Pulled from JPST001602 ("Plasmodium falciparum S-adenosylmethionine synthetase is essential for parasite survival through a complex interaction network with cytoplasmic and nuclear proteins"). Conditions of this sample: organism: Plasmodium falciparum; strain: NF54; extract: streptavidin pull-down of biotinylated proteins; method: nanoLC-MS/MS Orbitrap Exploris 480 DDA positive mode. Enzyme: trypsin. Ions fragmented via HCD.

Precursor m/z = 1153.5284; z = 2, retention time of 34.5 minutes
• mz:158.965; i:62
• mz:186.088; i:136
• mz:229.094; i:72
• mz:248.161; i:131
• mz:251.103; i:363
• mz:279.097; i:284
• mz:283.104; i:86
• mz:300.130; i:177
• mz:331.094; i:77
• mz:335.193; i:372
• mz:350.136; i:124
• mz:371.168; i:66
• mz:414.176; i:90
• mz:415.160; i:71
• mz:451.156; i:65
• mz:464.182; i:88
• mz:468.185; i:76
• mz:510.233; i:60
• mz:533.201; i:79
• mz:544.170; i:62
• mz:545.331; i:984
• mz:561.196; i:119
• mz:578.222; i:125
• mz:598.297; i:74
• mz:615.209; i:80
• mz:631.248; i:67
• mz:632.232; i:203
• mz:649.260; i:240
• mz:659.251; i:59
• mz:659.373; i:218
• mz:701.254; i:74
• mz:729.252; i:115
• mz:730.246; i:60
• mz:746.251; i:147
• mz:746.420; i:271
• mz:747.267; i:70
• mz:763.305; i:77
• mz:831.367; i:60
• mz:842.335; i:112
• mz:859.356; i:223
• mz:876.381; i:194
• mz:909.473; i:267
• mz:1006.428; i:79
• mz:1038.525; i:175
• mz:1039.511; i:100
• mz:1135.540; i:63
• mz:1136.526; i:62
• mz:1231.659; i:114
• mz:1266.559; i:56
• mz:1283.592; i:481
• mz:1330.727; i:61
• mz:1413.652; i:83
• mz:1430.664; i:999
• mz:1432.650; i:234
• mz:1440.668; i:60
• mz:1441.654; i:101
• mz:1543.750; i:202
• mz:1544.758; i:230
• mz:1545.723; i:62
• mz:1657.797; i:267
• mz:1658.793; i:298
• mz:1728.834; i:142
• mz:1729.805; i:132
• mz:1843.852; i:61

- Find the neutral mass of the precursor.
  First m/z − 1.00728, then × 2: 2305.042 Da.

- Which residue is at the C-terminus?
  Lysine, K.

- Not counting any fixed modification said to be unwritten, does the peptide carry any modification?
  No modifications to list.

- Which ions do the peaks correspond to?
  248.161	y2
335.193	y3
545.331	y5
659.373	y6
909.473	y8
1038.525	y9
1283.592	y11
1430.664	y12
1543.750	y13
1657.797	y14
1728.834	y15
279.097	b2
350.136	b3
464.182	b4
578.222	b5
649.260	b6
763.305	b7
876.381	b8
1135.540	y10-NH3
1266.559	y11-NH3
1413.652	y12-NH3
561.196	b5-NH3
631.248	b6-H2O
632.232	b6-NH3
859.356	b8-NH3
1006.428	b9-NH3
251.103	a2
186.088	internal AN
229.094	internal NN
300.130	internal ANN
371.168	internal ANNA
414.176	internal NNAN
1544.758	y13 isotope
1658.793	y14 isotope

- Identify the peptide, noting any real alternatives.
  DYANNANIFMNEYSNPLSTK [99%]